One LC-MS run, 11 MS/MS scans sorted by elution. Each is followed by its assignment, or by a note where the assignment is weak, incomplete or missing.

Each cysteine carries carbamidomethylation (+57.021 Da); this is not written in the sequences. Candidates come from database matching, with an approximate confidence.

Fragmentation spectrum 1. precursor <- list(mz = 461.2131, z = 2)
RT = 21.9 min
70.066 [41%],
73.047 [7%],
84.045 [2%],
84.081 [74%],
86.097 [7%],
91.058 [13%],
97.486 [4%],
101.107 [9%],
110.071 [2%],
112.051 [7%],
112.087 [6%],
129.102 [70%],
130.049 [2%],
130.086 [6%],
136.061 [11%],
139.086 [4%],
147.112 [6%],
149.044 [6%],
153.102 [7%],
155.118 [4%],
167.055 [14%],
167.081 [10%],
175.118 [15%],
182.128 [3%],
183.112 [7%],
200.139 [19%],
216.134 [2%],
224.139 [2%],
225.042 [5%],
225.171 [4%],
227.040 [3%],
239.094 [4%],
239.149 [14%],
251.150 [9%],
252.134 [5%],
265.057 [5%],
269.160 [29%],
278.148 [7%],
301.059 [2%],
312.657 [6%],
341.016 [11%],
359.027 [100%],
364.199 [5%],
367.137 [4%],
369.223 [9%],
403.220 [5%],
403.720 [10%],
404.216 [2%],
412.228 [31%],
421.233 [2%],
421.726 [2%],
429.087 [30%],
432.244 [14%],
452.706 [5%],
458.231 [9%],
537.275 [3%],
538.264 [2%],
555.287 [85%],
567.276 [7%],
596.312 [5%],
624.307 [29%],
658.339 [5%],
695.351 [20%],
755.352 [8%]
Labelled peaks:
ion	m/z
y1+	175.118
y4+	458.231
y5+	555.287
y5++	278.148
b2+	200.139
b3+	367.137
y5-H2O+	537.275
y5-NH3+	538.264
y6-H3PO4+	624.307
y6-H3PO4++	312.657
y7-H3PO4+	695.351
b2-H2O+	182.128
b2-NH3+	183.112
b3-H3PO4+	269.160
a1+	101.107
precursor-H3PO4++	412.228
PPG internal	252.134
imm(P)	70.066
imm(E-H2O)	84.045
imm(K-NH3)	84.081
imm(R-NH3)	112.087
Call: KAS[+79.9663]PPGER
Match confidence: firm
Precursor mass error: -0.1 ppm
Matched intensity: 47%
Precursor neutral mass: 920.412 Da

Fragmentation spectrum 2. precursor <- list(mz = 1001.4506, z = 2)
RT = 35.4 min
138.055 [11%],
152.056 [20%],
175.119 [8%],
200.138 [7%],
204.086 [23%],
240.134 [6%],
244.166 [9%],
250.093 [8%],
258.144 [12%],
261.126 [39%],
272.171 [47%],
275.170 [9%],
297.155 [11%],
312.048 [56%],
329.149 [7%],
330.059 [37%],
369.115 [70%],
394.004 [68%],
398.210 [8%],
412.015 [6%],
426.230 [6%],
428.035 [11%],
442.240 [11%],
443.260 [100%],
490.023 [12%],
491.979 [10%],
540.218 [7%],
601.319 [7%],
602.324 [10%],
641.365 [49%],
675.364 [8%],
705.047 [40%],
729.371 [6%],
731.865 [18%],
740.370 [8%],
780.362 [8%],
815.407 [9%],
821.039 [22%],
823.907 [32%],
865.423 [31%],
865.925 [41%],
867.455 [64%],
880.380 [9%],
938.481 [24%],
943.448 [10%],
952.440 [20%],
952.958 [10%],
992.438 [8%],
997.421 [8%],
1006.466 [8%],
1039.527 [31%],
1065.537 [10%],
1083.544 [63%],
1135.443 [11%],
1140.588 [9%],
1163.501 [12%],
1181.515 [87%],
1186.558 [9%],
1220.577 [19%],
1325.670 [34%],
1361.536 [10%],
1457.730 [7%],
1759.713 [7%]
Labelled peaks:
ion	m/z
y2+	275.170
y4+	443.260
y6+	641.365
y8+	867.455
y9+	938.481
y10+	1039.527
y11+	1140.588
y13+	1325.670
y14++	731.865
y16++	823.907
b11+	1135.443
b13+	1361.536
y2-NH3+	258.144
y4-NH3+	426.230
y17-H3PO4++	865.423
precursor-H2O++	992.438
PAQ internal	297.155
y17-H3PO4++ 13C	865.925
Call: SST[+79.9663]PSHGQTTAPEPTPAQK
Match confidence: fair
Could also be: S[+79.9663]STPSHGQTTAPEPTPAQK [speculative]
Precursor neutral mass: 2000.887 Da

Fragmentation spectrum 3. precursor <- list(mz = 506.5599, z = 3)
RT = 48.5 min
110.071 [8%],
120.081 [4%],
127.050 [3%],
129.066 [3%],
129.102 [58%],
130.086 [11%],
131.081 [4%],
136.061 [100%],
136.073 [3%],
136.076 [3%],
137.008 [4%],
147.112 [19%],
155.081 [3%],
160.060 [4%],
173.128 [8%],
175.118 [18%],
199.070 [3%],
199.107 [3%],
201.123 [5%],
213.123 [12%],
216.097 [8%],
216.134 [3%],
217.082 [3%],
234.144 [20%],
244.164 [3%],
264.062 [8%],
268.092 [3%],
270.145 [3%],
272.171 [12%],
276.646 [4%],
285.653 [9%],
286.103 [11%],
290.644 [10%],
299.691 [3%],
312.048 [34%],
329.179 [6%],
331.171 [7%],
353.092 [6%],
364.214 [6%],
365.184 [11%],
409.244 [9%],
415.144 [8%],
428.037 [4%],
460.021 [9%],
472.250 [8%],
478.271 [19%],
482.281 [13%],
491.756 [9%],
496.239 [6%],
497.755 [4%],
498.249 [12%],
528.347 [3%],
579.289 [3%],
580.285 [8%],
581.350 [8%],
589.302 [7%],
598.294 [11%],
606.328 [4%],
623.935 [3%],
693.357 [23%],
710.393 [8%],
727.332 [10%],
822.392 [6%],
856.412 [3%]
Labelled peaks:
ion	m/z
y1+	147.112
y2+	234.144
y3+	365.184
y4+	478.271
y5+	606.328
y6+	693.357
y7+	822.392
b3+	331.171
y1-H2O+	129.102
y1-NH3+	130.086
y2-H2O+	216.134
y5-NH3+	589.302
b6-H3PO4+	598.294
b7-H3PO4+	727.332
SQL internal	329.179
Call: SRSPS[+79.9663]TESQLMSK
Match confidence: fair
Could also be: SRSPST[+79.9663]ESQLMSK [speculative]; SRS[+79.9663]PSTESQLMSK [speculative]
Precursor neutral mass: 1516.658 Da

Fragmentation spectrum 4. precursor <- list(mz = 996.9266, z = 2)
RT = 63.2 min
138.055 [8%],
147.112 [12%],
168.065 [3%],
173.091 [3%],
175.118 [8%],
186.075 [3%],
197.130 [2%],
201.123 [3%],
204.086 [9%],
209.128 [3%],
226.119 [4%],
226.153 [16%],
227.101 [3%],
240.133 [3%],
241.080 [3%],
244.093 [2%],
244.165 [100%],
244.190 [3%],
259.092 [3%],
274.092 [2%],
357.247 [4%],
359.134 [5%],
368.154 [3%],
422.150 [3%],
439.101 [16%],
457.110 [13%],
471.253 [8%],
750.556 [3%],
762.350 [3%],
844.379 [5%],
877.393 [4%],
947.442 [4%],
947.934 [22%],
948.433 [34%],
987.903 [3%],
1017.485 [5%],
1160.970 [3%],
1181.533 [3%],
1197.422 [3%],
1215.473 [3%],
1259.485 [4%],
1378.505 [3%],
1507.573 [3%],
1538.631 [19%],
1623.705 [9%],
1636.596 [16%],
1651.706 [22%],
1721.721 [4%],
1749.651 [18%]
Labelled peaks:
ion	m/z
y1+	147.112
y2+	244.165
y3+	357.247
b2+	173.091
b12+	1378.505
b13+	1507.573
b14+	1636.596
b15+	1749.651
y2-H2O+	226.153
b8-H3PO4+	844.379
b11-H2O+	1197.422
b14-H3PO4+	1538.631
b15-H3PO4+	1651.706
precursor-H3PO4++	947.934
precursor-H2O++	987.903
EE-H2O internal	241.080
EE internal	259.092
precursor-H3PO4++ 13C	948.433
Call: TASETRS[+79.9663]EGSEYEEIPK
Match confidence: tentative
Could also be: TAS[+79.9663]ETRSEGSEYEEIPK [speculative]; TASETRSEGS[+79.9663]EYEEIPK [speculative]; TASET[+79.9663]RSEGSEYEEIPK [speculative]
Precursor neutral mass: 1991.839 Da

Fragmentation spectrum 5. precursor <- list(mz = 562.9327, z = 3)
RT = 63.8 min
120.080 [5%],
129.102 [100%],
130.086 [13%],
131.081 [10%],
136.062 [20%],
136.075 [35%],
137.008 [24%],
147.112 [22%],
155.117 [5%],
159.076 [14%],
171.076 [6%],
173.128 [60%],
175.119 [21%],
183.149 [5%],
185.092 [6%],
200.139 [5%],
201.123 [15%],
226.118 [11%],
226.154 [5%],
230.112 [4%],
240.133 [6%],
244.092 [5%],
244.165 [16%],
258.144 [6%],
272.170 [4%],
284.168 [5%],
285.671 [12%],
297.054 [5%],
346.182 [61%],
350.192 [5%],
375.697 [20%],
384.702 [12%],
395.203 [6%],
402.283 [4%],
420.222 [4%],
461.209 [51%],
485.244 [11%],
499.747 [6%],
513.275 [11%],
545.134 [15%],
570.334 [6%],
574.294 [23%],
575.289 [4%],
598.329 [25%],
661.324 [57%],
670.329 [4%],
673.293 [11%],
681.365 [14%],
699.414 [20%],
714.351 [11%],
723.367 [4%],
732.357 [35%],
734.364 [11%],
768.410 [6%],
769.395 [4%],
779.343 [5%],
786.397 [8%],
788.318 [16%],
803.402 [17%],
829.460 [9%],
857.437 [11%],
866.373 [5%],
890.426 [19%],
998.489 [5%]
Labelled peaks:
ion	m/z
y1+	175.119
y3+	346.182
y4+	461.209
y5+	574.294
y6+	661.324
y7+	732.357
y8+	803.402
y9+	890.426
y7-H2O+	714.351
b5-H3PO4+	485.244
b6-H3PO4+	598.329
b7-H2O+	779.343
b7-H3PO4++	350.192
b8-H3PO4+	786.397
b8-H2O+	866.373
b9-H3PO4+	857.437
SAA internal	230.112
Call: SRTAS[+79.9663]LTSAASIDGNR
Match confidence: tentative
Could also be: S[+79.9663]RTASLTSAASIDGNR [speculative]; SRT[+79.9663]ASLTSAASIDGNR [speculative]
Precursor neutral mass: 1685.776 Da

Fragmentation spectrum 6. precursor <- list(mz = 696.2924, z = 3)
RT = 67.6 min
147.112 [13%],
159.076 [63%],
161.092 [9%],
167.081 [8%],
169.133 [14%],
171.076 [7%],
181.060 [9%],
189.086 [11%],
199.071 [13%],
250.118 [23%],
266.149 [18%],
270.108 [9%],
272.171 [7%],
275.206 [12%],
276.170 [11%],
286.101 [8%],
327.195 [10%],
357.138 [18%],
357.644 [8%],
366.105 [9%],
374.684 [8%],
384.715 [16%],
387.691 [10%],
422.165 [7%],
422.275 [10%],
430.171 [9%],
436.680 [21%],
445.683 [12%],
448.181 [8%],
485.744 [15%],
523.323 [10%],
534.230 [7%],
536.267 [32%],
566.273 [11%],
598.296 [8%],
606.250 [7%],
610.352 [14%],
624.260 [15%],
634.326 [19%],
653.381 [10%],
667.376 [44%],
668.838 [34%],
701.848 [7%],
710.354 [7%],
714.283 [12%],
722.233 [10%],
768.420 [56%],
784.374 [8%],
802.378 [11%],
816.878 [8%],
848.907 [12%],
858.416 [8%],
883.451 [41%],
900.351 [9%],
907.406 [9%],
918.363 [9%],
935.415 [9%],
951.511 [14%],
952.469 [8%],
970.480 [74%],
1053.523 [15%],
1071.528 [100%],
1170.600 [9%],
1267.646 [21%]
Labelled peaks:
ion	m/z
y1+	147.112
y2+	275.206
y3+	422.275
y4+	523.323
y5+	610.352
y6+	667.376
y7+	768.420
y7++	384.715
y8+	883.451
y9+	970.480
y9++	485.744
y10+	1071.528
y10++	536.267
y11+	1170.600
y12+	1267.646
y12++	634.326
y15++	816.878
b2+	159.076
y9-H2O+	952.469
y10-H2O+	1053.523
y13-H3PO4++	668.838
b3-H2O+	270.108
b4-H3PO4+	357.138
b7-H3PO4+	722.233
b9-H3PO4+	918.363
TS-CO internal	161.092
TS-H2O internal	171.076
TS internal	189.086
FK internal	276.170
S[+79.9663]PT internal	366.105
Call: SAES[+79.9663]PTS[+79.9663]PVTSDTGSTFKK
Match confidence: firm
Precursor mass error: +0.4 ppm
Matched intensity: 66%
Precursor neutral mass: 2085.855 Da

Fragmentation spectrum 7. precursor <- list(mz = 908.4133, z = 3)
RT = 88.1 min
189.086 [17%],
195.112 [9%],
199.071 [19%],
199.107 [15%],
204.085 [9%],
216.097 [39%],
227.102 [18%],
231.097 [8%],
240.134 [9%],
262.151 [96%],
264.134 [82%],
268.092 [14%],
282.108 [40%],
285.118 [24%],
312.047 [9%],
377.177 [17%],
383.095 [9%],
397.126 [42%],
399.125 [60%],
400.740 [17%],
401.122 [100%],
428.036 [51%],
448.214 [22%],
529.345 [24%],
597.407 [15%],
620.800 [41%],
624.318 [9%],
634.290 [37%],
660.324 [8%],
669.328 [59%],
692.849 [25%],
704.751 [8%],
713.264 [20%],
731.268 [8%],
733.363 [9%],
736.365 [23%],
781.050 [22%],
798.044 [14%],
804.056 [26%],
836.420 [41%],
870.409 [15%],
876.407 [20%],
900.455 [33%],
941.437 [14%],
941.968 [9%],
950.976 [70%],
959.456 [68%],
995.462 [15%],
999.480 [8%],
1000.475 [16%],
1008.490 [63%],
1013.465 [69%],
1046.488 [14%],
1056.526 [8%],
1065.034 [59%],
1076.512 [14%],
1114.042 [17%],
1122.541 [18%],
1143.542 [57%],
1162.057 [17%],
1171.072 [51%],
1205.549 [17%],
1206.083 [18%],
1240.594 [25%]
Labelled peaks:
ion	m/z
y4+	529.345
y6++	400.740
y11++	624.318
y12++	692.849
y13++	736.365
y15++	836.420
y16++	900.455
y17++	950.976
y18++	1008.490
y19++	1065.034
y20++	1122.541
y21++	1171.072
y21+++	781.050
b2+	216.097
b3+	383.095
y17-H2O++	941.968
y18-H2O++	999.480
y20-NH3++	1114.042
b2-NH3+	199.071
b3-H3PO4+	285.118
Call: TNS[+79.9663]PDLDTQSLSHSSGTDRDLLQR
Match confidence: firm
Precursor mass error: -0.5 ppm
Matched intensity: 32%
Precursor neutral mass: 2722.218 Da

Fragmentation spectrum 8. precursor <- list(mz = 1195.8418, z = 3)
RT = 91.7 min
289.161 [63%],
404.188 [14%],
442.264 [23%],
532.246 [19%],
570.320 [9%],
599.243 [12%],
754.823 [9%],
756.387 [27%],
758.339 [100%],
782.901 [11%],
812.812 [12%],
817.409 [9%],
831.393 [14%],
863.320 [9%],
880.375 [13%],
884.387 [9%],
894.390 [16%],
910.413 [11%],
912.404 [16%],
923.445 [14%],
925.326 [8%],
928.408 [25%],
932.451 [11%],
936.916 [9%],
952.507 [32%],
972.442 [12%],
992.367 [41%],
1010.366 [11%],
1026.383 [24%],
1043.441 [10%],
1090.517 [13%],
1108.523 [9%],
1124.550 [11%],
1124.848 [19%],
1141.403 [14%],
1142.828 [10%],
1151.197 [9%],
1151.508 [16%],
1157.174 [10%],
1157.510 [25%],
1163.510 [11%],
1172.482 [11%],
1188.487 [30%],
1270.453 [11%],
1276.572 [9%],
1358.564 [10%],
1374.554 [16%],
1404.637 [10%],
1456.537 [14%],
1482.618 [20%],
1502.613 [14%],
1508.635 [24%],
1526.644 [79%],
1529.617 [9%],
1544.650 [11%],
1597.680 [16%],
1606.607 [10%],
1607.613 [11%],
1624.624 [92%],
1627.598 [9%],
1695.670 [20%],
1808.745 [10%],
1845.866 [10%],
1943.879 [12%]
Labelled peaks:
ion	m/z
y2+	289.161
y3+	404.188
y4+	532.246
y6+	758.339
y7+	925.326
y8+	1026.383
y9+	1141.403
y10+	1270.453
y11+	1456.537
y13+	1624.624
y13++	812.812
y14+	1695.670
y15+	1808.745
b8+	1010.366
y8-H3PO4+	928.408
y9-H3PO4+	1043.441
y10-H3PO4+	1172.482
y11-H3PO4+	1358.564
y13-H3PO4+	1526.644
y13-H2O+	1606.607
y13-NH3+	1607.613
y14-H3PO4+	1597.680
b7-H2O+	863.320
b8-H3PO4+	912.404
b8-H2O+	992.367
b10-H3PO4+	1108.523
b10-H2O+	1188.487
b12-H2O+	1374.554
b13-H2O+	1502.613
b15-H2O++	880.375
b16-H2O++	936.916
b17-H2O+	1943.879
b17-H3PO4++	932.451
b17-H2O++	972.442
KELA internal	442.264
PAWED internal	599.243
Call: ETS[+79.9663]PTREEPVGEQKELAPAWEDTS[+79.9663]PEQDNR
Match confidence: fair
Could also be: ET[+79.9663]SPTREEPVGEQKELAPAWEDTS[+79.9663]PEQDNR [speculative]; ETSPT[+79.9663]REEPVGEQKELAPAWEDTS[+79.9663]PEQDNR [speculative]
Precursor neutral mass: 3584.504 Da

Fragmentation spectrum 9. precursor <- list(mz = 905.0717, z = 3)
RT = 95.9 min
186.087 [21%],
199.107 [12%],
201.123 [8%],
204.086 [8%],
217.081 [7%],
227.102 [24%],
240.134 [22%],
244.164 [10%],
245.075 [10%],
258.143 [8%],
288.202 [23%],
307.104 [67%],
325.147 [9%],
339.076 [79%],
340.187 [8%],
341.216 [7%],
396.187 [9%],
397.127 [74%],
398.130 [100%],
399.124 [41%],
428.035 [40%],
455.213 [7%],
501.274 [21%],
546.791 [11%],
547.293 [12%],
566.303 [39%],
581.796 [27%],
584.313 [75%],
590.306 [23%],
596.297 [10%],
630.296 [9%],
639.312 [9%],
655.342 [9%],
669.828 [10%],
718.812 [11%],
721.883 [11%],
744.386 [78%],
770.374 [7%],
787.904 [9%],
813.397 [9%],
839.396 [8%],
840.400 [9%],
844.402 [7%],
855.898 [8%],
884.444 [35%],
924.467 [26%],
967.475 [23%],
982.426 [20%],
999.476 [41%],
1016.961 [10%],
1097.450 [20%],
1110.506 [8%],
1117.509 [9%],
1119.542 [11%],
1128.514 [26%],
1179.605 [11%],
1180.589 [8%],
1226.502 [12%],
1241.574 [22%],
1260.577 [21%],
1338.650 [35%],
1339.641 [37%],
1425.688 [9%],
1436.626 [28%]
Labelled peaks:
ion	m/z
y2+	288.202
y6+	744.386
y8+	982.426
y9+	1097.450
y10+	1226.502
y12+	1436.626
y12++	718.812
b4+	501.274
y7-H3PO4+	813.397
y8-H3PO4+	884.444
y9-H3PO4+	999.476
y10-H3PO4+	1128.514
y12-H3PO4+	1338.650
y12-H3PO4++	669.828
y13-H3PO4+	1425.688
y18-H3PO4++	967.475
b5-H3PO4+	584.313
b10-H3PO4++	546.791
b11-H3PO4+	1179.605
b11-NH3+	1260.577
b11-H3PO4++	590.306
b11-H2O++	630.296
PIE internal	340.187
PPSN internal	396.187
PIED internal	455.213
b10-H3PO4++ 13C	547.293
Call: ERSKT[+79.9663]PPSNLSPIEDAS[+79.9663]PTEELR
Match confidence: fair
Precursor neutral mass: 2712.193 Da

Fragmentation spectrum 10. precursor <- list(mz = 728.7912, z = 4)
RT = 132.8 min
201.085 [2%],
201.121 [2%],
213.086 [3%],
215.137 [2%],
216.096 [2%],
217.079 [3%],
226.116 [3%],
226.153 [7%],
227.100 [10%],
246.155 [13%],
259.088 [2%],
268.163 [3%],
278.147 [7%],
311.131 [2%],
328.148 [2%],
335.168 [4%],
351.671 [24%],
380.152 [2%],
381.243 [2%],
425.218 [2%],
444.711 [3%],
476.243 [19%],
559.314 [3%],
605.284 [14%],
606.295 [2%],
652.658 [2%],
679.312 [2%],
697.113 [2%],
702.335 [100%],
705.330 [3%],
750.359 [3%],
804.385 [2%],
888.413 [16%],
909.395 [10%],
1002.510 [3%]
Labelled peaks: no assignments
Call: none found
Precursor neutral mass: 2911.136 Da

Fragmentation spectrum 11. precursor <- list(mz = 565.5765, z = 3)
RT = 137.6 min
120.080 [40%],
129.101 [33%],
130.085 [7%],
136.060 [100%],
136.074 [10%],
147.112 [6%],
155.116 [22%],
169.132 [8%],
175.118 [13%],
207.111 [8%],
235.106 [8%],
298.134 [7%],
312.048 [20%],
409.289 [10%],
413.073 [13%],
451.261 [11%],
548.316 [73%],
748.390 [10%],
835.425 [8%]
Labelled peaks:
ion	m/z
y1+	175.118
y3+	451.261
y4+	548.316
y6+	748.390
y7+	835.425
b3-H3PO4+	298.134
FS-CO internal	207.111
FS internal	235.106
imm(F)	120.080
imm(Y)	136.074
Call: S[+79.9663]IDEGMFSAEPYLR
Match confidence: good
Precursor mass error: +1.0 ppm
Matched intensity: 46%
Precursor neutral mass: 1693.708 Da

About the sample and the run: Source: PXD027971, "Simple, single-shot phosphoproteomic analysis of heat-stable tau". The study covers Macaca mulatta and Rattus norvegicus. Conditions of this sample: material: dorsolateral prefrontal cortex; time: 7 years of age; age group: young; extract: heat-stable fraction, TiO2 phosphopeptide enrichment. The proteins had been digested by trypsin. The measurements were made on Q Exactive.